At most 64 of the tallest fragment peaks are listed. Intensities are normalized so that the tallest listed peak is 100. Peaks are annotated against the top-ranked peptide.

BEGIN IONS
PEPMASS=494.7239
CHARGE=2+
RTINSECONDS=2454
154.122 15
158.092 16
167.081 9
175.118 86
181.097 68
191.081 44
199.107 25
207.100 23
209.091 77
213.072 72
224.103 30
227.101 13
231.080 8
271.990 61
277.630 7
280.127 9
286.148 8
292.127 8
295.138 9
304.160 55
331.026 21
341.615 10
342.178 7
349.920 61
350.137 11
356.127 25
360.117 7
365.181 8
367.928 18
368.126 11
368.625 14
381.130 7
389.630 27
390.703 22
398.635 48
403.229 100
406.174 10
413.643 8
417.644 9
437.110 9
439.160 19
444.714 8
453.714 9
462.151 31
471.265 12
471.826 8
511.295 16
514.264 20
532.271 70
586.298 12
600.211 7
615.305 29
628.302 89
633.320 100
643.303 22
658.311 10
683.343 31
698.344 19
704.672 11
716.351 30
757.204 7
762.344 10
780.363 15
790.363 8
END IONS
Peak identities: y1-NH3 = 158.09; y1 = 175.12; a2 = 181.10; b2-H2O = 191.08; b2 = 209.09; y2-H2O = 286.15; b3-CH4SO = 292.13; y2 = 304.16; b3 = 356.13; y3 = 403.23; b4-H2O = 439.16; y4-H2O = 514.26; y4 = 532.27; y5-H2O = 615.31; y5 = 633.32; y6-CH4SO = 716.35; y6-H2O = 762.34
Call: [Gln->pyro-Glu]-QPM[Oxidation]TEVER
Est. probability: 99%
Error: +0.1 ppm; Explained intensity: 46%; Bonds covered: 6 of 7; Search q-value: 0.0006; Protein's organism: Chlamydomonas reinhardtii

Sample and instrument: Source species: Chlamydomonas reinhardtii. Proteins were proteolysed with trypsin. Recorded on Q Exactive HF.